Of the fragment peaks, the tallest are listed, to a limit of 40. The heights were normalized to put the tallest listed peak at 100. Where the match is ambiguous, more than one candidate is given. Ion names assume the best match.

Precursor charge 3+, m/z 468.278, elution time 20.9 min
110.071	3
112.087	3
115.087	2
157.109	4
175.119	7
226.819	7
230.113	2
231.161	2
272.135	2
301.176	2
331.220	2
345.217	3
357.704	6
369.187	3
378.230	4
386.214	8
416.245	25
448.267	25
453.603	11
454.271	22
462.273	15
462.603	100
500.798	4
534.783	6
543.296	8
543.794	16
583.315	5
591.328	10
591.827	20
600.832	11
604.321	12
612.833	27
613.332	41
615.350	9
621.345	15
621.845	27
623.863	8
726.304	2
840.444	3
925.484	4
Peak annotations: [(175.119, "y1"), (386.214, "y3"), (357.704, "y6++"), (231.161, "b1++"), (345.217, "b3++"), (157.109, "y1-H2O"), (272.135, "y2-NH3"), (369.187, "y3-NH3"), (925.484, "y8-NH3"), (500.798, "b6-NH3++"), (462.273, "p-H2O+++"), (462.603, "p-NH3+++"), (112.087, "imm(R-NH3)")]
First choice: (+304.21)-RVQ(+0.98)TARPNR - 0.50
Neutral mass: 1401.812 Da

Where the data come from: Digestion was done with trypsin. The peptides were measured on Orbitrap Fusion Lumos.